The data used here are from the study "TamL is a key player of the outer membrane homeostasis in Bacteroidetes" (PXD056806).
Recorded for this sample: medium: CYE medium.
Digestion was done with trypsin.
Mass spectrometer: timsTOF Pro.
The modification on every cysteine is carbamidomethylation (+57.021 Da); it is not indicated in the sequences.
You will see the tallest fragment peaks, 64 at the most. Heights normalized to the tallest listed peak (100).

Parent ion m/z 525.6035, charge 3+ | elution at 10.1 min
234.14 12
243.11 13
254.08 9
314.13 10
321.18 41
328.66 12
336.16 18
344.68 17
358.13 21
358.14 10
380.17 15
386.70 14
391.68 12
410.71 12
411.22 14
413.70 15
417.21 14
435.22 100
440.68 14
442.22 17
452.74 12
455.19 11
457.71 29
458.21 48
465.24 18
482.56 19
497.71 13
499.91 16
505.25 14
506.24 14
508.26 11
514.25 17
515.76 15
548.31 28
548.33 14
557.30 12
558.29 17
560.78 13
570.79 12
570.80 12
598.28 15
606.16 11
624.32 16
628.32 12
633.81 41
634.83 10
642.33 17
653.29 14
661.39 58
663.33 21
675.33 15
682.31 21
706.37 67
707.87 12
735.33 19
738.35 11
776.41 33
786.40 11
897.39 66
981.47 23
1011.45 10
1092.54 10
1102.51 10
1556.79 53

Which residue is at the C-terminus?
K = lysine.

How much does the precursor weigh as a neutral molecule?
It comes to 1573.789 Da, via (m/z − 1.00728) × 3.

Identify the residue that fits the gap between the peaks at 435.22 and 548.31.
The observed gap, 113.09, agrees with the residue mass of leucine or isoleucine (L/I), 113.08.

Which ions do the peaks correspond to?
321.18 = y3, 435.22 = y4, 548.31 = y5, 661.39 = y6, 776.41 = y7, 452.74 = y8++, 642.33 = y11++, 706.37 = y12++, 336.16 = b5++, 457.71 = b7++, 514.25 = b8++, 570.79 = b9++, 417.21 = y4-H2O, 633.81 = y11-NH3++, 391.68 = b6-NH3++, 897.39 = b7-NH3, 505.25 = b8-H2O++, 243.11 = internal-NQ, 358.14 = internal-NQD, 380.17 = internal-QHN, 508.26 = internal-KQHN

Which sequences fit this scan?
{"YKQHNQDLINSSK": "99%"}